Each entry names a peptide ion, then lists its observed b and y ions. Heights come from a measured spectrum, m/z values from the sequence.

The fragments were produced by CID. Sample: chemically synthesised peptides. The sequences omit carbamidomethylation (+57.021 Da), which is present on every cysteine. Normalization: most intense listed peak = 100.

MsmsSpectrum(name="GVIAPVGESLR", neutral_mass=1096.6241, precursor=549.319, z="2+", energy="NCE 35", peak_list=[(270.181, 22, "b3"), (288.203, 2, "y2"), (341.218, 34, "b4"), (375.235, 3, "y3"), (379.214, 16, "y7²⁺"), (414.732, 15, "y8²⁺"), (471.274, 30, "y9²⁺"), (504.278, 3, "y4"), (520.809, 2, "y10²⁺"), (537.340, 5, "b6"), (561.299, 7, "y5"), (594.361, 1, "b7"), (660.367, 2, "y6"), (723.404, 8, "b8"), (757.420, 100, "y7"), (810.436, 4, "b9"), (828.457, 25, "y8"), (923.520, 1, "b10"), (941.541, 6, "y9")])

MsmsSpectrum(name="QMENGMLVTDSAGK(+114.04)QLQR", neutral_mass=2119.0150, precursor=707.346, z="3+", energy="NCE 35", peak_list=[(260.106, 3, "b2"), (303.178, 19, "y2"), (389.149, 2, "b3"), (393.733, 8, "y5²⁺"), (416.262, 17, "y3"), (422.243, 22, "y6²⁺"), (457.762, 11, "y7²⁺"), (501.278, 25, "y8²⁺"), (503.192, 2, "b4"), (544.320, 40, "y4"), (558.791, 22, "y9²⁺"), (560.213, 3, "b5"), (609.315, 100, "y10²⁺"), (658.849, 60, "y11²⁺"), (691.254, 3, "b6"), (715.392, 32, "y12²⁺"), (780.912, 24, "y13²⁺"), (786.458, 34, "y5"), (788.858, 10, "b14²⁺"), (804.338, 3, "b7"), (809.422, 56, "y14²⁺"), (843.480, 43, "y6"), (866.444, 16, "y15²⁺"), (903.406, 3, "b8"), (909.430, 5, "b16²⁺"), (914.517, 12, "y7"), (930.965, 38, "y16²⁺"), (973.459, 3, "b17²⁺"), (996.485, 5, "y17²⁺"), (1001.549, 8, "y8"), (1004.454, 1, "b9"), (1116.576, 6, "y9"), (1119.481, 1, "b10"), (1217.623, 7, "y10"), (1316.692, 4, "y11")])

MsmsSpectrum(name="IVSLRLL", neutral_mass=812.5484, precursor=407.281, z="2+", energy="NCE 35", peak_list=[(213.160, 36, "b2"), (300.192, 2, "b3"), (341.734, 2, "b6²⁺"), (401.287, 2, "y3"), (514.371, 3, "y4"), (601.403, 100, "y5"), (682.461, 2, "b6"), (700.472, 3, "y6")])

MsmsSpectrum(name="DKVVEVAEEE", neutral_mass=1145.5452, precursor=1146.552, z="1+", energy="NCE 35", peak_list=[(442.266, 3, "b4"), (477.183, 1, "y4"), (571.309, 11, "b5"), (576.251, 2, "y5"), (670.377, 34, "b6"), (705.294, 6, "y6"), (741.414, 30, "b7"), (804.362, 5, "y7"), (870.457, 57, "b8"), (903.431, 1, "y8"), (999.499, 100, "b9"), (1031.526, 17, "y9")])

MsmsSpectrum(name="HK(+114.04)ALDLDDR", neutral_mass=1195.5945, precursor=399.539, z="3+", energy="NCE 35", peak_list=[(175.119, 19, "y1"), (190.606, 1, "b2²⁺"), (203.090, 1, "y3²⁺"), (226.124, 4, "b3²⁺"), (259.632, 28, "y4²⁺"), (282.666, 50, "b4²⁺"), (290.146, 60, "y2"), (317.146, 22, "y5²⁺"), (340.180, 62, "b5²⁺"), (373.688, 14, "y6²⁺"), (380.204, 100, "b2"), (405.173, 50, "y3"), (451.241, 7, "b3"), (454.235, 29, "b7²⁺"), (511.749, 5, "b8²⁺"), (518.257, 67, "y4"), (530.275, 4, "y8²⁺"), (564.325, 20, "b4"), (633.284, 45, "y5"), (679.352, 21, "b5"), (746.368, 1, "y6")])